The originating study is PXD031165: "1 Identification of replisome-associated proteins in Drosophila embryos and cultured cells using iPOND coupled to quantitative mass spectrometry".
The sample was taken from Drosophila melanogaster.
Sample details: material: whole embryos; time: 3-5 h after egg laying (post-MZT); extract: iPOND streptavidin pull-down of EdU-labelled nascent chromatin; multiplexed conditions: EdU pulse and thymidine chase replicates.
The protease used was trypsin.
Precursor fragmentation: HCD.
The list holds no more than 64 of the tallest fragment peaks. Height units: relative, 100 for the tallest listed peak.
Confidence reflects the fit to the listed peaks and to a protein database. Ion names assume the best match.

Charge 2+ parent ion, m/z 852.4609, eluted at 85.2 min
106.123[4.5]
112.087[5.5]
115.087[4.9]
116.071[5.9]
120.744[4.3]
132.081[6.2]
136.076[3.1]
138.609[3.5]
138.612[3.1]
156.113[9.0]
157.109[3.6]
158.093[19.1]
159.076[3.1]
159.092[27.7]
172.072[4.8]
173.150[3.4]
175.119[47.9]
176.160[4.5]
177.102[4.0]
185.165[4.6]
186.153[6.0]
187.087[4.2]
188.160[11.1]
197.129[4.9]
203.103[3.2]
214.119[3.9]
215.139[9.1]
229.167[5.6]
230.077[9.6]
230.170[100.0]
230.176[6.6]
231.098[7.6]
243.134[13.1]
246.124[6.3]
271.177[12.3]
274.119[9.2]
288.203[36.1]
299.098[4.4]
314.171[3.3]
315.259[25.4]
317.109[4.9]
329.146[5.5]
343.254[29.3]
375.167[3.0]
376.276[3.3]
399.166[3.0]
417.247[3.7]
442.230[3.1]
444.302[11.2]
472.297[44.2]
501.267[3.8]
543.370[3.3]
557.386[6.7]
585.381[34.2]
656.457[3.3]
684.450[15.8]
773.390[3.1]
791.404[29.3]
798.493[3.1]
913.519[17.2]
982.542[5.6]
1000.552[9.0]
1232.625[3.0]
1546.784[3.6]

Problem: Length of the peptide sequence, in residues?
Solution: Residues: 12.

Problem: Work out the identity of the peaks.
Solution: 175.119 is y1+ +R, 288.203 is y2+ +L, 417.247 is y3+ +E, 791.404 is y6+ +SWT, 1232.625 is y10+, 343.254 is b1+ +[+229.1629]-I, 472.297 is b2+ +E, 585.381 is b3+ +L, 684.450 is b4+ +V, 798.493 is b5+ +N, 913.519 is b6+ +D, 1000.552 is b7+ +S, 157.109 is y1-H2O+, 158.093 is y1-NH3+, 271.177 is y2-NH3+, 501.267 is y4-NH3+, 773.390 is y6-H2O+, 982.542 is b7-H2O+, 315.259 is a1+, 444.302 is a2+, 557.386 is a3+, 656.457 is a4+, 203.103 is TE-CO internal, 214.119 is VN internal, 215.139 is EL-CO internal, 230.077 is ND internal, 231.098 is TE internal, 243.134 is EL internal, 246.124 is SW-CO internal, 274.119 is SW internal, 299.098 is NDS-H2O internal, 317.109 is NDS internal, 329.146 is VND internal, 375.167 is SWT internal, 442.230 is LVND internal, 112.087 is R-NH3 immonium, 159.092 is W immonium, 230.170 is tag ion

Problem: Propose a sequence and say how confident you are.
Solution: [+229.1629]-IELVNDSWTELR - high, 99%